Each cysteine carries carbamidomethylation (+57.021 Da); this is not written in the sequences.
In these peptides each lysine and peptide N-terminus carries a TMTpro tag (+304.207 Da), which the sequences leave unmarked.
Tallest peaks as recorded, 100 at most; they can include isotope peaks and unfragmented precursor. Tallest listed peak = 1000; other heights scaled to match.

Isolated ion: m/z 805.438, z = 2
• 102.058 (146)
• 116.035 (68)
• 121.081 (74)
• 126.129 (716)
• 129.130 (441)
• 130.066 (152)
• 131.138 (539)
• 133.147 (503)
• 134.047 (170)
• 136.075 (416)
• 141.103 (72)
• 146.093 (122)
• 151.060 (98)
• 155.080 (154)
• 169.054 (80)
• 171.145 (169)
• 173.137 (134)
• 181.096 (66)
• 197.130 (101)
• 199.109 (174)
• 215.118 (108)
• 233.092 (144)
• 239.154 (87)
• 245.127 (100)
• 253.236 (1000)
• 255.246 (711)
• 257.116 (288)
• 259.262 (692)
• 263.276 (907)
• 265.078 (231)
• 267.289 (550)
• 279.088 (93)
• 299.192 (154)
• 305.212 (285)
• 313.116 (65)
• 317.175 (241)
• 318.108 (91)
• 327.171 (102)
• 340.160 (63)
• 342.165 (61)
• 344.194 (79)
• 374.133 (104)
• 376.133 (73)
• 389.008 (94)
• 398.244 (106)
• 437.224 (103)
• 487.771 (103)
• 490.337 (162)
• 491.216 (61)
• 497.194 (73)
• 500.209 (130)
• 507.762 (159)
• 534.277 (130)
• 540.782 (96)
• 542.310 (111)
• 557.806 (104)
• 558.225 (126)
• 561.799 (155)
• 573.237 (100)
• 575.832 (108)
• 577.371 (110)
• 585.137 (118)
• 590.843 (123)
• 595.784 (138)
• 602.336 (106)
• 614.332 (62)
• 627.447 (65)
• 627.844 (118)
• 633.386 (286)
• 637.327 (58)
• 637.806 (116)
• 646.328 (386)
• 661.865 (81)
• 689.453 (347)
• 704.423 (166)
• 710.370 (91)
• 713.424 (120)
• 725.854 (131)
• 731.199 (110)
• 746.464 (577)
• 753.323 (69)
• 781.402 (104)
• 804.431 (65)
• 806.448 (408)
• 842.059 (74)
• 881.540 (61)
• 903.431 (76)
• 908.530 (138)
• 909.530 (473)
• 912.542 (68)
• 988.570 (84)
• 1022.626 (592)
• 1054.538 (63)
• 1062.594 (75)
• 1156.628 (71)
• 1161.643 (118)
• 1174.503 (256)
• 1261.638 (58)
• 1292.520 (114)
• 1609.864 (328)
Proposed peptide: IATVGYLPTQQD (95%)
PTMs: only the fixed ones
Formula: C66[13C]7H117N15[15N]2O23
Share of listed intensity explained: 25%
Neutral mass: 1608.861 Da
Cleavage: one end was not made by the enzyme
Stretches of unproven order: I1-V4, T9-D12
Fragment matches: y1-H2O at 116.035; reporter ion at 126.129; reporter ion at 129.130; reporter ion at 131.138; reporter ion at 133.147; Imm-Y at 136.075; y4 at 491.216; b4 at 689.453; b5 at 746.464; a6 at 881.540; y8-H2O at 903.431; b6 at 909.530; b7 at 1022.626

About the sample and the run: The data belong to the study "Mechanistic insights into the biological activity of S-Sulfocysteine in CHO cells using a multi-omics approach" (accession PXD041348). Sample organism: Cricetulus griseus. Conditions of this sample: run type: fraction series; strain: CHO-K1 GS; material: cells; extract: tryptic peptides, high pH reversed-phase fraction; fraction: fraction 2. The protein sample was treated with trypsin for digestion. Instrument of acquisition: timsTOF Pro.